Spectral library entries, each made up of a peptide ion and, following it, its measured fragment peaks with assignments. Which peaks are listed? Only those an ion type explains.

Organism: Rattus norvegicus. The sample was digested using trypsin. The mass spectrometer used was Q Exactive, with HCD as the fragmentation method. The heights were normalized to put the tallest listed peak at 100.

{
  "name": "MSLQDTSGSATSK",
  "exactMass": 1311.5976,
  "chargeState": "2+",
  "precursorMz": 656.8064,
  "mz": [147.113, 173.128, 189.087, 191.084, 201.069, 201.123, 219.080, 234.144, 242.150, 244.093, 314.152, 332.164, 335.192, 357.177, 406.229, 482.221, 493.260, 547.775, 550.283, 619.300, 637.318, 720.347, 738.361, 835.379, 853.387, 963.438, 964.422, 981.444, 1094.524, 1164.546, 1181.563],
  "abundance": [9, 19, 3, 15, 21, 9, 31, 14, 19, 9, 38, 5, 16, 4, 8, 13, 12, 3, 24, 4, 34, 5, 48, 16, 100, 12, 45, 35, 14, 8, 19],
  "label": ["y(1)", "internal-SL-CO", "internal-TS", "a(2)", "b(2)-H2O", "internal-SL", "b(2)", "y(2)", "internal-LQ", "internal-QD", "b(3)-H2O", "b(3)", "y(3)", "internal-LQD", "y(4)", "y(10)-H2O++", "y(5)", "y(11)++", "y(6)", "y(7)-H2O", "y(7)", "y(8)-H2O", "y(8)", "y(9)-H2O", "y(9)", "y(10)-H2O", "y(10)-NH3", "y(10)", "y(11)", "y(12)-NH3", "y(12)"]
}
Confidence: 99%

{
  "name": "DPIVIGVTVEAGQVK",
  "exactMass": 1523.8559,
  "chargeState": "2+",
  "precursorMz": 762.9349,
  "mz": [147.112, 173.128, 183.149, 185.092, 185.165, 201.123, 211.144, 213.086, 213.159, 229.118, 246.180, 257.124, 298.175, 308.159, 310.211, 326.170, 357.213, 397.243, 425.238, 431.258, 502.297, 538.322, 595.340, 631.343, 730.402, 831.458, 930.518, 987.546, 1094.609, 1095.603, 1100.628, 1199.697],
  "abundance": [9, 5, 11, 12, 9, 11, 14, 31, 6, 5, 3, 3, 10, 15, 9, 100, 3, 12, 53, 16, 23, 7, 8, 18, 12, 24, 15, 72, 6, 6, 69, 25],
  "label": ["y(1)", "internal-VT-CO", "internal-PI-CO", "a(2)", "internal-IV-CO", "internal-VT", "internal-PI", "b(2)", "internal-IV", "internal-VE", "y(2)", "internal-AGQ", "a(3)", "b(3)-H2O", "internal-PIV", "b(3)", "y(3)-NH3", "a(4)", "b(4)", "y(4)", "y(5)", "b(5)", "b(6)", "y(6)", "y(7)", "y(8)", "y(9)", "y(10)", "b(11)", "b(11) 13C", "y(11)", "y(12)"]
}
Confidence: 99%